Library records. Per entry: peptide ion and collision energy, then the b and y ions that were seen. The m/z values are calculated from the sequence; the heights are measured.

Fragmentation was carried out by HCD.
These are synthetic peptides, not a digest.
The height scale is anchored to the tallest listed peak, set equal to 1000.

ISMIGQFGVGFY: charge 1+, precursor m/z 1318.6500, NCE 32
182.081(244) (y1+)
201.123(261) (b2+)
329.150(207) (y2+)
332.164(1000) (b3+)
445.248(354) (b4+)
485.239(240) (y4+)
502.269(228) (b5+)
630.328(271) (b6+)
689.329(459) (y6+)
777.396(185) (b7+)
834.418(257) (b8+)

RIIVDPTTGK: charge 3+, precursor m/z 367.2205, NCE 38
147.113(1000) (y1+)
204.134(382) (y2+)
270.192(431) (b2+)
305.182(268) (y3+)
383.277(695) (b3+)
406.230(206) (y4+)
482.345(136) (b4+)
503.282(165) (y5+)
597.372(150) (b5+)

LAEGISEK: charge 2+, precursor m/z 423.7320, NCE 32
147.113(158) (y1+)
185.128(457) (b2+)
276.155(157) (y2+)
314.171(18) (b3+)
363.187(628) (y3+)
371.193(36) (b4+)
476.271(76) (y4+)
533.293(519) (y5+)
662.336(966) (y6+)
733.373(1000) (y7+)

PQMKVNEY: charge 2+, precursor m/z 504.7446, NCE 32
182.081(1000) (y1+)
226.119(504) (b2+)
311.124(64) (y2+)
357.159(209) (b3+)
414.208(153) (b7++)
584.323(160) (b5+)
652.330(94) (y5+)
698.365(130) (b6+)
783.371(345) (y6+)
827.408(107) (b7+)
911.429(180) (y7+)

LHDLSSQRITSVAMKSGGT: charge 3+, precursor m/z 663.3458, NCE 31
120.066(213) (y1+)
240.134(34) (b4++)
251.150(921) (b2+)
366.177(325) (b3+)
449.235(98) (y5+)
469.246(47) (b8++)
479.261(69) (b4+)
525.788(60) (b9++)
566.293(49) (b5+)
576.312(70) (b10++)
580.276(102) (y6+)
619.828(99) (b11++)
651.313(136) (y7+)
669.362(68) (b12++)
704.881(178) (b13++)
711.872(103) (y14++)
755.388(253) (y15++)
770.401(61) (b14++)
811.930(252) (y16++)
837.413(81) (y9+)
869.444(1000) (y17++)
937.973(74) (y18++)
938.461(103) (y10+)